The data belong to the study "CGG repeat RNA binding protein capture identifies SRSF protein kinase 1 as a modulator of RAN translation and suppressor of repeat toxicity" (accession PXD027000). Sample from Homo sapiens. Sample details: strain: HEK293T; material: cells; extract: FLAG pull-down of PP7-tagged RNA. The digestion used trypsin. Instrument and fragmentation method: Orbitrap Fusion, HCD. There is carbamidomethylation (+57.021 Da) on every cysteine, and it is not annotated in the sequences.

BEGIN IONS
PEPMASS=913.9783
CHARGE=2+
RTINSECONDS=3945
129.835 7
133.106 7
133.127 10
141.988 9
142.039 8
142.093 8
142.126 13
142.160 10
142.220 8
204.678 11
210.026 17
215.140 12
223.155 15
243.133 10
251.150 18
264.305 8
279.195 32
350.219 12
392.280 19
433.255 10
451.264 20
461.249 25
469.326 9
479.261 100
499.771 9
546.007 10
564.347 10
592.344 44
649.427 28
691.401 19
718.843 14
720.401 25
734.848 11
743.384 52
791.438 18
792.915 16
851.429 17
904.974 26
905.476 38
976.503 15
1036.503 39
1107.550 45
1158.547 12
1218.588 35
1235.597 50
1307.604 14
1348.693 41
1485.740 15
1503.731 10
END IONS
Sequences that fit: {"EIVHIQAGQCGNQIGAK(+4.03)": 0.50, "EIVHLQAGQCGNQIGAK(+4.03)": 0.50}
I/L variants: identical fragment masses.
Precursor neutral mass: 1825.942 Da
Annotated peaks (best match): y3 279.195 | y4 392.280 | y7 691.401 | y8 851.429 | y10 1036.503 | y11 1107.550 | y12 1235.597 | y13 1348.693 | y14 1485.740 | y14++ 743.384 | y15++ 792.915 | b2 243.133 | b4 479.261 | b5 592.344 | b6 720.401 | b7 791.438 | b9 976.503 | b12 1307.604 | y1-H2O 133.127 | y12-NH3 1218.588 | b4-H2O 461.249 | a2 215.140 | a4 451.264 | a5 564.347 | p-H2O++ 904.974 | p-NH3++ 905.476 | internal HI-CO 223.155 | internal HI 251.150 | internal IVH 350.219